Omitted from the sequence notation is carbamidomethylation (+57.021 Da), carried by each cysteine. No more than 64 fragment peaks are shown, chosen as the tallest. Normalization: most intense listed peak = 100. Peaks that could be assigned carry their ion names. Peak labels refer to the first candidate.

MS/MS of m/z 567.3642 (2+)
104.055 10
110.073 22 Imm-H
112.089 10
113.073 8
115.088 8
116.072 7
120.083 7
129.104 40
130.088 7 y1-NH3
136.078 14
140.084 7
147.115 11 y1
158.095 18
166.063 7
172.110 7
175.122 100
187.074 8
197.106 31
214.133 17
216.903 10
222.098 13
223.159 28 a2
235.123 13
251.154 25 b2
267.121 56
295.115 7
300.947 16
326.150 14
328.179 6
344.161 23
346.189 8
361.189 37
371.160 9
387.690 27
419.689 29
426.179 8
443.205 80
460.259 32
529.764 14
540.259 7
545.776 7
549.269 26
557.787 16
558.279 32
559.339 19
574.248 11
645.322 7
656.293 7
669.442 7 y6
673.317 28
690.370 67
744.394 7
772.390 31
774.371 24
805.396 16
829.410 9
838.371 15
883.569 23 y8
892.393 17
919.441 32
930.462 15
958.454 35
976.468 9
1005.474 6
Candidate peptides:
1. HILTPTPVKK | 0.90
Chemical formula: C53H92N14O13 | Monoisotopic mass: 1132.6968 Da | Matched intensity: 10% | Protein's organism: Brochothrix thermosphacta | Neutral mass: 1132.714 Da

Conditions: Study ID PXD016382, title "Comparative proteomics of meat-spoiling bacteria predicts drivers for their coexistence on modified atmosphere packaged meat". Conditions of this sample: material: bacterial cells; medium: meat simulation medium; time: exponential growth phase. The protein sample was treated with trypsin for digestion. The fragmentation method was HCD, and the measurements were made on Q Exactive HF-X.